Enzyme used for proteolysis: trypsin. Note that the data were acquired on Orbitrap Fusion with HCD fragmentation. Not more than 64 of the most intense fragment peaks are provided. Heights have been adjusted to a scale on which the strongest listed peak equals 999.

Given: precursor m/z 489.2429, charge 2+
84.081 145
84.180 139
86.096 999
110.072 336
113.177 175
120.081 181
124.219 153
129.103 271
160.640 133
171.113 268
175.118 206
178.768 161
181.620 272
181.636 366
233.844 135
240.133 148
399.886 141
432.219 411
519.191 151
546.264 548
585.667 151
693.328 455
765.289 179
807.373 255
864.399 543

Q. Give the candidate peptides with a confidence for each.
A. LGNFNGAER
Estimated confidence: 99%

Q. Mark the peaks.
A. 86.096 = imm L/I | 120.081 = imm F | 171.113 = b2 | 175.118 = y1 | 432.219 = b4 | 546.264 = b5 | 693.328 = y6 | 807.373 = y7 | 864.399 = y8

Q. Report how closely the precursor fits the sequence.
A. theoretical_mz=489.2436; error=-1.4 ppm.

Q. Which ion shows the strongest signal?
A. The peak at m/z 86.096 comes from imm L/I, that is, the immonium ion of leucine or isoleucine.

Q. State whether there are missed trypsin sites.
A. No missed cleavages.

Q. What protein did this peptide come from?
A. Pentatricopeptide repeat-containing protein At3g59040 (At3g59040, Q9LYT2), residues 152 to 160; it is shared, with other genes numbering 5.